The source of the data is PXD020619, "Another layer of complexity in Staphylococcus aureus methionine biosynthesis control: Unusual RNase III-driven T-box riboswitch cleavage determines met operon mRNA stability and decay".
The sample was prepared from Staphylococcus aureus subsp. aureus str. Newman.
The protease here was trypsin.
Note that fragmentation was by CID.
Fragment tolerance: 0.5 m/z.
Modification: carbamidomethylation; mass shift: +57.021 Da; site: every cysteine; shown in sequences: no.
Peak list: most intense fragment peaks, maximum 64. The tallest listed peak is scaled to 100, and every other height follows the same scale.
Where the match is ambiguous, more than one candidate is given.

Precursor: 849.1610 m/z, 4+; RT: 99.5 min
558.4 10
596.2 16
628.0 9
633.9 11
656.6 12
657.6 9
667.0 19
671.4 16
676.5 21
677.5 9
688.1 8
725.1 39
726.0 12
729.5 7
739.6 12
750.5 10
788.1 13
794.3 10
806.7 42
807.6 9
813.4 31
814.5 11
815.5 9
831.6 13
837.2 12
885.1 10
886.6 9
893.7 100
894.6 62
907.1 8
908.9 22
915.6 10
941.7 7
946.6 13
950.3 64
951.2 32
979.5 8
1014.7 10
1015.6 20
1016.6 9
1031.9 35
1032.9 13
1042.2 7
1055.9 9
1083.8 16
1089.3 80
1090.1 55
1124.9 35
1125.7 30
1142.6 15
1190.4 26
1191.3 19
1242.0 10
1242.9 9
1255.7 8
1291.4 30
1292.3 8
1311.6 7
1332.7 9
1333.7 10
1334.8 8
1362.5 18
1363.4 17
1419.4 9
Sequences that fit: {"KTGATVIGSAEMADYLSSYHGVENVHGMNIGGK": "99%"}
Mods: none; Molecular formula: C145H229N41O49S2; Monoisotopic mass: 3392.6129 Da; Precursor error: +0.6 ppm; Cleavages seen: 16 of 32; Taxon: Staphylococcus aureus; Observed mass: 3392.615 Da; Order not shown by the fragments: K1-T5, S9-A10, A13-D14, G21-N24, G27-K33
Assignments: 558.4: b6 | 596.2: y17+++ | 628.0: y12++ or y18-H2O+++ | 633.9: y18+++ | 656.6: y13++ | 667.0: b14++ | 671.4: b7 | 676.5: y7 | 677.5: y7 isotope | 688.1: y19+++ | 725.1: y14++ | 806.7: y15++ | 813.4: y8 | 814.5: y8 isotope | 886.6: b10 | 893.7: y17++ | 907.1: b26+++ | 950.3: y18++ | 979.5: y28+++ | 1015.6: b11 | 1016.6: b11 isotope | 1031.9: y19++ | 1042.2: b20++ | 1089.3: y20++ or y32+++ | 1124.9: y21++ | 1190.4: y22++ | 1242.0: b24++ | 1291.4: b25++ | 1311.6: y13 | 1332.7: b14 | 1333.7: y25++ | 1362.5: y26++